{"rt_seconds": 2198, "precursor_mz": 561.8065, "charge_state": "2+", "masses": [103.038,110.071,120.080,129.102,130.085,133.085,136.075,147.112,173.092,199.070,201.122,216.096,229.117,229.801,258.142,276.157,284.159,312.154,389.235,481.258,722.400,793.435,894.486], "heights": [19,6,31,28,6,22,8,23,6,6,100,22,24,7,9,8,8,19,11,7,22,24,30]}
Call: DLTASFVLEK
Probability correct: 99%
Chemical formula: C51H83N11O17 | Monoisotopic mass: 1121.5968 Da | Matched intensity: 76% | Cleavages seen: 6 of 9 | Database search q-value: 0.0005 | Precursor neutral mass: 1121.598 Da | Residues the ladder does not order: D1-L2, S5-V7
Interpreted peaks:
y1 147.112
y2 276.157
y3 389.235
y6 722.400
y7 793.435
y8 894.486
b2 229.117
y1-H2O 129.102
y1-NH3 130.085
y2-H2O 258.142
b3-H2O 312.154
a2 201.122
int TA 173.092
imm F 120.080

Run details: Organism(s): Vibrio cholerae O1 biovar El Tor str. N16961. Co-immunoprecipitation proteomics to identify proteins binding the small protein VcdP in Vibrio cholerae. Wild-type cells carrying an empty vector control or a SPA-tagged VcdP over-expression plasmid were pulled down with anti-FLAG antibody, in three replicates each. Anti-FLAG co-immunoprecipitation from mid-log LB cultures; SP3 cleanup, reduction, alkylation, trypsin digestion; nanoLC on Acclaim PepMap C18 (50 cm) coupled to Q Exactive Plus; Proteome Discoverer SequestHT search. Sample conditions: material: cell lysate immunoprecipitate; genotype: wild type with SPA-tagged vcdP over-expression plasmid; treatment: anti-FLAG pull-down; medium: LB; time: mid-log phase. The digest was prepared with trypsin. Fragmentation by HCD; spectra measured on Q Exactive Plus.